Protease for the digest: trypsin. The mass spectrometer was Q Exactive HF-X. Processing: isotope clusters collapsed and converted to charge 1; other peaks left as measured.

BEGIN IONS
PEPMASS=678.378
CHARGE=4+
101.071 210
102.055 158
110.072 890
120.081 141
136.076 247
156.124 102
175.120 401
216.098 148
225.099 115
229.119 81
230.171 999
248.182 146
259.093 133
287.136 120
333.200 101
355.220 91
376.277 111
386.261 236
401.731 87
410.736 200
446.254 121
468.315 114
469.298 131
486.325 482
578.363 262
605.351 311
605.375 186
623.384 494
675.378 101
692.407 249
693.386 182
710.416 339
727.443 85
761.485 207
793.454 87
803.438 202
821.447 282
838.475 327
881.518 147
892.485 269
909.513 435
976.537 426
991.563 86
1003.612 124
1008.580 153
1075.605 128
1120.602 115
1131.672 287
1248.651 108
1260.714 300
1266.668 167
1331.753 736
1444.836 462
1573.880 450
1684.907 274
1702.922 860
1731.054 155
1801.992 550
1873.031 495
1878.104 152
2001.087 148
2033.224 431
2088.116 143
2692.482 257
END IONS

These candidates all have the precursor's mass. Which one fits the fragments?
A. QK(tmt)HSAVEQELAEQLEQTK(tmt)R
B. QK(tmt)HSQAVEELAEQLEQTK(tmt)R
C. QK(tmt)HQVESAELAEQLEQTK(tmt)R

B - QK(tmt)HSQAVEELAEQLEQTK(tmt)R.

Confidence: very strong
Fragment annotation: 101.07 [a(1)] | 102.06 [immonium E] | 110.07 [immonium H] | 175.12 [y(1)] | 216.10 [internal-SQ] | 225.10 [internal-HS] | 229.12 [internal-VE] | 230.17 [tag ion] | 259.09 [internal-EE] | 287.14 [internal-SQA] | 410.74 [b(5)-H2O^2] | 446.25 [b(6)-H2O^2] | 468.32 [b(2)-H2O] | 469.30 [b(2)-NH3] | 486.33 [b(2)] | 605.38 [b(3)-H2O] | 623.38 [b(3)] | 692.41 [b(4)-H2O] | 693.39 [b(4)-NH3] | 710.42 [b(4)] | 761.49 [y(4)] | 821.45 [b(5)-NH3] | 838.48 [b(5)] | 881.52 [a(6)] | 892.49 [b(6)-NH3] | 909.51 [b(6)] | 991.56 [b(7)-NH3] | 1003.61 [y(6)] | 1008.58 [b(7)] | 1120.60 [b(8)-NH3] | 1131.67 [y(7)] | 1248.65 [b(9)-H2O] | 1260.71 [y(8)] | 1266.67 [b(9)] | 1331.75 [y(9)] | 1444.84 [y(10)] | 1573.88 [y(11)] | 1684.91 [y(12)-H2O] | 1702.92 [y(12)] | 1801.99 [y(13)] | 1873.03 [y(14)] | 2001.09 [y(15)] | 2088.12 [y(16)]